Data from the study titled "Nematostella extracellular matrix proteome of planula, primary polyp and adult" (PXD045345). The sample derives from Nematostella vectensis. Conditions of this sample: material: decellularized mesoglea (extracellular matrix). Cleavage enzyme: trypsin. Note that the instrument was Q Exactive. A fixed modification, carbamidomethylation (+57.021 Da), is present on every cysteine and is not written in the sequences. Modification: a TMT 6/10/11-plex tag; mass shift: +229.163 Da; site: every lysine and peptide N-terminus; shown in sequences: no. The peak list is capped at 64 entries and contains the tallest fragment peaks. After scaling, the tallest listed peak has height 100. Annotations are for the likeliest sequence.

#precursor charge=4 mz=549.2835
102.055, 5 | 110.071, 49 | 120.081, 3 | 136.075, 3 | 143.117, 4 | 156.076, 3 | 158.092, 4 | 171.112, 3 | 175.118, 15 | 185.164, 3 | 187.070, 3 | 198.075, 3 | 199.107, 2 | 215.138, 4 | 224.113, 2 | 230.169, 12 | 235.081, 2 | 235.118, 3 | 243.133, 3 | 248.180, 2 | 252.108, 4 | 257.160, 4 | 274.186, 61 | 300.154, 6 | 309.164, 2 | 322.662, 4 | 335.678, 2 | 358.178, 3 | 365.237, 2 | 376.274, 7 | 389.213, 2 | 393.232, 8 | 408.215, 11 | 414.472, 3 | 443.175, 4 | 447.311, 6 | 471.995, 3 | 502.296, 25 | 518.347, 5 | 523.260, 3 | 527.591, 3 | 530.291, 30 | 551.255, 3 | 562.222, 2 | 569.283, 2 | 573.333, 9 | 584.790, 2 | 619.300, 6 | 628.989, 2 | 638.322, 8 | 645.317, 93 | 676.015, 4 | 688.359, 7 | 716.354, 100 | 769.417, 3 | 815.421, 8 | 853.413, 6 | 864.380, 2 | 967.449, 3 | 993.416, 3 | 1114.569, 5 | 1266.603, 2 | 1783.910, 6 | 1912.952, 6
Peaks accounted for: 716.354 b4, 645.317 b3, 274.186 y2, 110.071 imm(H), 530.291 b2, 502.296 a2, 175.118 y1, 230.169 intact tag, 408.215 b5++, 393.232 b1, 815.421 b5, 688.359 a4, 853.413 y7, 300.154 int. IEG, 619.300 y5, 1114.569 b8, 102.055 imm(E), 215.138 int. IE-CO, 143.117 int. AV-CO, 252.108 int. NH, 443.175 int. PTED, 158.092 y1-NH3, 257.160 y2-NH3, 243.133 int. IE, 171.112 int. AV, 187.070 int. DA, 235.118 int. HP, 967.449 y8, 136.075 imm(Y), 365.237 a1, 1266.603 y11, 389.213 y3, 224.113 int. NH-CO, 199.107 int. PT, 569.283 y10++
Best candidate: YHDAVIEGLNHPTEDVR
Probability correct: 0.99
Lower-ranked matches: none found
Elemental formula: C93[13C]4H149N26[15N]O31
Calculated mass: 2193.1017 Da
Error: +1.4 ppm
Explained intensity: 82%
Protein: 26S proteasome non-ATPase regulatory subunit 5 (NEMVEDRAFT_v1g246485, A7SP09)
Protein positions: 85-101